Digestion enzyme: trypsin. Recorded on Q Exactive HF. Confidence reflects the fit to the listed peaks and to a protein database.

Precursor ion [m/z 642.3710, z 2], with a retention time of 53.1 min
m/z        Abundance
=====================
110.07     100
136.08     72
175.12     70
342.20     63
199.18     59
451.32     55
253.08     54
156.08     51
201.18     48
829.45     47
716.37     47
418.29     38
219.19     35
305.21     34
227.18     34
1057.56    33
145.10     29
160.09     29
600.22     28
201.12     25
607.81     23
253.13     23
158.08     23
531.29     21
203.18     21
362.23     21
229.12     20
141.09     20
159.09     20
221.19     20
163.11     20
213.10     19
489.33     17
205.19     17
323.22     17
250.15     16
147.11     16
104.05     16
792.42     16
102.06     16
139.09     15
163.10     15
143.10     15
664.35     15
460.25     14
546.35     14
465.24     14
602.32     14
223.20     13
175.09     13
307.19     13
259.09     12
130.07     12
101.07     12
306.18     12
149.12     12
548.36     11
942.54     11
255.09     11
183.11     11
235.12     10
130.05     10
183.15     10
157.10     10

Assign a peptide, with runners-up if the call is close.
#1 LIDLLNEGLQR 99%

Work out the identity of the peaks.
Imm-Q at 101.07; Imm-E at 102.06; y_1 at 175.12; a_2 at 199.18; b_2 at 227.18; b_3 at 342.20; y_5 at 602.32; y_6 at 716.37; y_7 at 829.45; y_8 at 942.54; y_9 at 1057.56